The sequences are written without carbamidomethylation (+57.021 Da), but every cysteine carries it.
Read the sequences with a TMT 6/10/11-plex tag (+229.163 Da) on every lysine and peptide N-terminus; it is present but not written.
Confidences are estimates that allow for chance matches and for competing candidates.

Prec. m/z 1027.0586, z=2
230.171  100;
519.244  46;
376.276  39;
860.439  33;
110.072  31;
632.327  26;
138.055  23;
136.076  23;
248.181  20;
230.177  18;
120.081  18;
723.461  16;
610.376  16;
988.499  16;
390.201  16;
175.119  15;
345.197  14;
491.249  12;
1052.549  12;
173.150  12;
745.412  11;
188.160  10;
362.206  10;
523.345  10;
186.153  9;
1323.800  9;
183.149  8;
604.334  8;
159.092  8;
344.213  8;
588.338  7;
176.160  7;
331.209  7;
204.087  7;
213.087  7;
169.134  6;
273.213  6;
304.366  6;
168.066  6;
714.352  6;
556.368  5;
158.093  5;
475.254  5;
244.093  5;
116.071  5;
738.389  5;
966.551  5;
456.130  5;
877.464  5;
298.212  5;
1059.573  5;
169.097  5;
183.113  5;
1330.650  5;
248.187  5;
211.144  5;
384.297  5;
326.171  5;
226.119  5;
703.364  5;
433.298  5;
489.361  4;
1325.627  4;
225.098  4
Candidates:
  CELLDQVQDLSFK (prob. 99%)
Formula: C85[13C]8H151N19[15N]2O28S
Calculated monoisotopic mass: 2052.0967 Da
From protein: Golgin subfamily A member 4 (GOLGA4, Q13439)
Location: 1408-1420
Organism: Homo sapiens
Precursor neutral mass: 2052.103 Da
Stretches of unproven order: Q8-D9
Assigned peaks:
- immonium F, 120.081
- whole tag, 230.171
- a1, 362.206
- y1, 376.276
- b1, 390.201
- a2, 491.249
- b2, 519.244
- y2, 523.345
- y8-H2O 2+, 588.338
- a3, 604.334
- y3, 610.376
- b3, 632.327
- y4, 723.461
- b4, 745.412
- b5, 860.439
- y6, 966.551
- b6, 988.499
- b9, 1330.650

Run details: Species sampled: Homo sapiens. Experimental condition: run type: fraction series; material: cells; fraction: 5. Digest: trypsin. The measurements used Q Exactive HF as the mass spectrometer and HCD for fragmentation.